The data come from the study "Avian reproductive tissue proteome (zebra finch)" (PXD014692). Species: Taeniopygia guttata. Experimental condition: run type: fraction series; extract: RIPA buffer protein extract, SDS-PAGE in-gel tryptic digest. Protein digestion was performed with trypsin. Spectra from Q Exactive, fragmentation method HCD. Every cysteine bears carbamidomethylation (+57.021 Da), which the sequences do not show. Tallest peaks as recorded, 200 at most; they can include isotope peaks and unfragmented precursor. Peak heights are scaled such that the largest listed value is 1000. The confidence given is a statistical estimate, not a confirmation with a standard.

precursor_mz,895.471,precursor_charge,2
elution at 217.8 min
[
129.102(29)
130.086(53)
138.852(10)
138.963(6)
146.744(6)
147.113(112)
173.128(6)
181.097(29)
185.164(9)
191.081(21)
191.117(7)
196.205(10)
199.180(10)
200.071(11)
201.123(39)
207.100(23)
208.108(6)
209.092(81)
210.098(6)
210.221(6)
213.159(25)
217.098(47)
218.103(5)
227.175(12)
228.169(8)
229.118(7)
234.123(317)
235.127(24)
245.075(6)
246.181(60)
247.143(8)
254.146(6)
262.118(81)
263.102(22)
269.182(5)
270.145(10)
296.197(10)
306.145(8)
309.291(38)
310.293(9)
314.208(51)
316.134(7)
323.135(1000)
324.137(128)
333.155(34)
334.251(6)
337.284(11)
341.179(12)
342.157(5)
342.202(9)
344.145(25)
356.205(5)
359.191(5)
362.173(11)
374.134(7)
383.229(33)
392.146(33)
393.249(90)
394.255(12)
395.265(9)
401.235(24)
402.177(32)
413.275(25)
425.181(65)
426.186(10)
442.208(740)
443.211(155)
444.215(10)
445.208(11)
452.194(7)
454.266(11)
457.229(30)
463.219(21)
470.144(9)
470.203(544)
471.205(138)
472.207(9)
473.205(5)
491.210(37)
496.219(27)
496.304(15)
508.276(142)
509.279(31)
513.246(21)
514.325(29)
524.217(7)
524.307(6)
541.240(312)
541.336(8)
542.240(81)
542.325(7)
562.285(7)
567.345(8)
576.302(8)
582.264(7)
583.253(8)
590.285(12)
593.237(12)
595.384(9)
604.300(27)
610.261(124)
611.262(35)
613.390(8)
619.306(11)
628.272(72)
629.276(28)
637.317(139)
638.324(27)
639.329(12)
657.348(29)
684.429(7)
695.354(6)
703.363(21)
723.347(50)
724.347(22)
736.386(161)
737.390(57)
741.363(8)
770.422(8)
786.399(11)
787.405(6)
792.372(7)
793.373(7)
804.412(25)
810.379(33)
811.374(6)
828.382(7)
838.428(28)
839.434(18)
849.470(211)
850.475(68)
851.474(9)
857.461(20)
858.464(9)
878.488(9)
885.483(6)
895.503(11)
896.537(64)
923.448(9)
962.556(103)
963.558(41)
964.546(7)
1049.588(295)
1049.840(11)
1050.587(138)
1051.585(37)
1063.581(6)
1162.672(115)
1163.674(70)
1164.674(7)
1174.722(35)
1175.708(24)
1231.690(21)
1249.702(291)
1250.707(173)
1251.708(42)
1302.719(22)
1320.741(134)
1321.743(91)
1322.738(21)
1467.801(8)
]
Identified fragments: 129.102 [y1-H2O]; 130.086 [y1-NH3]; 147.113 [y1]; 173.128 [internal SL-CO]; 181.097 [a2]; 185.164 [internal IV-CO]; 191.081 [b2-H2O]; 199.180 [internal II-CO]; 201.123 [internal SL]; 209.092 [b2]; 210.098 [b2 13C]; 213.159 [internal IV]; 227.175 [internal II]; 228.169 [y2-H2O]; 229.118 [internal VE]; 234.123 [internal NF-CO]; 235.127 [internal NF-CO 13C]; 245.075 [internal ED]; 246.181 [y2]; 247.143 [internal FV]; 262.118 [internal NF]; 263.102 [internal DF]; 296.197 [internal LSI-H2O]; 306.145 [internal FAS]; 314.208 [internal LSI]; 323.135 [b3]; 324.137 [b3 13C]; 333.155 [internal NFA]; 342.202 [internal IVE]; 344.145 [internal VED]; 359.191 [internal ASLS]; 362.173 [internal DFV]; 374.134 [internal EDF-H2O]; 392.146 [internal EDF]; 393.249 [y3]; 394.255 [y3 13C]; 413.275 [internal SIIV]; 442.208 [a4]; 443.211 [a4 13C]; 444.215 [a4 13C2]; 452.194 [b4-H2O]; 457.229 [internal IVED]; 470.203 [b4]; 471.205 [b4 13C]; 472.207 [b4 13C2]; 473.205 [b4 13C3]; 491.210 [internal VEDF]; 508.276 [y4]; 509.279 [y4 13C]; 513.246 [a5]; 524.217 [b5-NH3]; 541.240 [b5]; 542.240 [b5 13C]; 610.261 [b6-H2O]; 611.262 [b6-H2O 13C]; 619.306 [y5-H2O]; 628.272 [b6]; 629.276 [b6 13C]; 637.317 [y5]; 638.324 [y5 13C]; 639.329 [y5 13C2]; 723.347 [b7-H2O]; 724.347 [b7-H2O 13C]; 736.386 [y6]; 737.390 [y6 13C]; 741.363 [b7]; 810.379 [b8-H2O]; 828.382 [b8]; 849.470 [y7]; 850.475 [y7 13C]; 851.474 [y7 13C2]; 962.556 [y8]; 963.558 [y8 13C]; 1049.588 [y9]; 1050.587 [y9 13C]; 1051.585 [y9 13C2]; 1162.672 [y10]; 1163.674 [y10 13C]; 1164.674 [y10 13C2]; 1231.690 [y11-H2O]; 1249.702 [y11]; 1250.707 [y11 13C]; 1251.708 [y11 13C2]; 1302.719 [y12-H2O]; 1320.741 [y12]; 1321.743 [y12 13C]; 1322.738 [y12 13C2]; 1467.801 [y13]
Proposed peptide: [-17.0265]-QPNFASLSIIVEDFVK - confident
Elemental formula: C84H128N18O25
Share of listed intensity explained: 87%
Bond coverage: 14 of 15
Protein's organism: Taeniopygia guttata
Residues whose order the peaks leave open: Q1-P2